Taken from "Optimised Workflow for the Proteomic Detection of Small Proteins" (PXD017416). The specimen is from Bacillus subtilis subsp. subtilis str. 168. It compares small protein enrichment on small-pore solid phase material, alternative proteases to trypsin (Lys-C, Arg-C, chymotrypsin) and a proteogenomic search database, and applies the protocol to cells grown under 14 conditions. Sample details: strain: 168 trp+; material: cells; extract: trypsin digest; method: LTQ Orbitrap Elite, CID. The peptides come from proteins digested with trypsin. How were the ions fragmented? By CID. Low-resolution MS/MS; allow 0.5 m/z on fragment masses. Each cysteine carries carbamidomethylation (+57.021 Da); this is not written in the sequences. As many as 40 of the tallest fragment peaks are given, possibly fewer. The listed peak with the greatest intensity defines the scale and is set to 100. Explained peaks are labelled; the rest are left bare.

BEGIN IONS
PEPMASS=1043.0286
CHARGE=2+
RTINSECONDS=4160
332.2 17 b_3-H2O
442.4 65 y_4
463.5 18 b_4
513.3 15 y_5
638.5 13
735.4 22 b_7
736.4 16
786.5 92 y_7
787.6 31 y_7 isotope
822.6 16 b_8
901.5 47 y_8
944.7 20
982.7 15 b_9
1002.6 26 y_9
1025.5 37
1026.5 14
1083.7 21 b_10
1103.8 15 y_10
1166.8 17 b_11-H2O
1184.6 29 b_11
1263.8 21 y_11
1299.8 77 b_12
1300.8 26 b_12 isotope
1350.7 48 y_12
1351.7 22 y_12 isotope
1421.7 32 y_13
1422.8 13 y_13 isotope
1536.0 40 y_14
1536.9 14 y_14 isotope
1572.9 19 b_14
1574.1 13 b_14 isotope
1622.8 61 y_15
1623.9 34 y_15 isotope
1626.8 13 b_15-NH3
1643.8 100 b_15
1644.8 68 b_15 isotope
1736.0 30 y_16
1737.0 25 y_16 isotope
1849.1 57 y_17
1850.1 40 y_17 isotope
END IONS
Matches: {"HVIISNASCTTN[+0.9840]CLAPVVK": 0.99}
Chemical formula: C88H149N25O29S2; Error: +1.5 ppm; Intensity explained: 92%; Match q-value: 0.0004; Protein match: Glyceraldehyde-3-phosphate dehydrogenase 2 (gapB, O34425); Taxon: Bacillus subtilis